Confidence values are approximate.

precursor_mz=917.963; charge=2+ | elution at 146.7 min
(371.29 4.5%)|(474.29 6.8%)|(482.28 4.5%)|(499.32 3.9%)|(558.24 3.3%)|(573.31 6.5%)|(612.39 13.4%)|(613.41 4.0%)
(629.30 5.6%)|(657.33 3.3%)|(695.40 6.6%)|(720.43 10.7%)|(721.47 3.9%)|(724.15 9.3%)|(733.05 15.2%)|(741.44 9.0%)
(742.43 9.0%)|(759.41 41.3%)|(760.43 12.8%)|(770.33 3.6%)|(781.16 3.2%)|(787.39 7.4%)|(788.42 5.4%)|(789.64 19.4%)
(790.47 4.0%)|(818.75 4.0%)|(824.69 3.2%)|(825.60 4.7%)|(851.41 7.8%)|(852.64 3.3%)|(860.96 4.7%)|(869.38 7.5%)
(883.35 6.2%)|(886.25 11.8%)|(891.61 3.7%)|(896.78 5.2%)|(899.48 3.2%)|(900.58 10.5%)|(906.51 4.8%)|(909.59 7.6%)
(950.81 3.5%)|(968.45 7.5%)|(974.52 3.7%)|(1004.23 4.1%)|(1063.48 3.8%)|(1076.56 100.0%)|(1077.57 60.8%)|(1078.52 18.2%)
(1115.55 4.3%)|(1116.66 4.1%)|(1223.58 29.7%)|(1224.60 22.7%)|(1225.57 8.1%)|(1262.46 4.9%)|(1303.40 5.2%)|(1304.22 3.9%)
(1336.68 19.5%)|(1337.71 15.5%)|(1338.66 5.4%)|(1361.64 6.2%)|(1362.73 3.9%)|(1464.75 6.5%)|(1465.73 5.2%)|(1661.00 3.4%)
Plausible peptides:
1) DAALQLM(ox)PQMFVDALR - secure, 99%
PTMs: oxidation on M7
Formula: C80H131N21O24S2
Matched intensity: 69%
Backbone bonds with an ion: 9 of 15
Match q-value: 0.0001
Precursor neutral mass: 1833.911 Da
Residues the ladder does not order: D1-A3, P8-Q9, D13-R16
Peak labels:
(371.29 4.5%) (b4)|(474.29 6.8%) (y4)|(482.28 4.5%) (b5-NH3)|(499.32 3.9%) (b5)|(558.24 3.3%) (?)|(573.31 6.5%) (y5)|(612.39 13.4%) (b6)|(613.41 4.0%) (b6+i)
(629.30 5.6%) (?)|(657.33 3.3%) (?)|(695.40 6.6%) (?)|(720.43 10.7%) (y6)|(721.47 3.9%) (y6+i)|(724.15 9.3%) (y12-H2O^2)|(733.05 15.2%) (y12^2)|(741.44 9.0%) (b7-H2O)
(742.43 9.0%) (?)|(759.41 41.3%) (b7)|(760.43 12.8%) (b7+i)|(770.33 3.6%) (?)|(781.16 3.2%) (?)|(787.39 7.4%) (?)|(788.42 5.4%) (?)|(789.64 19.4%) (y13^2)
(790.47 4.0%) (?)|(818.75 4.0%) (?)|(824.69 3.2%) (?)|(825.60 4.7%) (?)|(851.41 7.8%) (y7)|(852.64 3.3%) (?)|(860.96 4.7%) (?)|(869.38 7.5%) (?)
(883.35 6.2%) (?)|(886.25 11.8%) (?)|(891.61 3.7%) (?)|(896.78 5.2%) (?)|(899.48 3.2%) (?)|(900.58 10.5%) (?)|(906.51 4.8%) (?)|(909.59 7.6%) (?)
(950.81 3.5%) (?)|(968.45 7.5%) (?)|(974.52 3.7%) (?)|(1004.23 4.1%) (?)|(1063.48 3.8%) (?)|(1076.56 100.0%) (y9)|(1077.57 60.8%) (y9+i)|(1078.52 18.2%) (?)
(1115.55 4.3%) (b10)|(1116.66 4.1%) (?)|(1223.58 29.7%) (y10)|(1224.60 22.7%) (y10+i)|(1225.57 8.1%) (?)|(1262.46 4.9%) (b11)|(1303.40 5.2%) (?)|(1304.22 3.9%) (?)
(1336.68 19.5%) (y11)|(1337.71 15.5%) (y11+i)|(1338.66 5.4%) (?)|(1361.64 6.2%) (b12)|(1362.73 3.9%) (b12+i)|(1464.75 6.5%) (y12)|(1465.73 5.2%) (y12+i)|(1661.00 3.4%) (?)

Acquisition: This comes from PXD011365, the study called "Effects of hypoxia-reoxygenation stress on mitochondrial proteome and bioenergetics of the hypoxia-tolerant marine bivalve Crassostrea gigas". Taxon: Magallana gigas. Experimental condition: material: gill mitochondria; extract: phosphoprotein-enriched mitochondrial proteins. The digest was prepared with trypsin. MS/MS fragmentation: CID. MS2 resolution: low (0.5 m/z tolerance).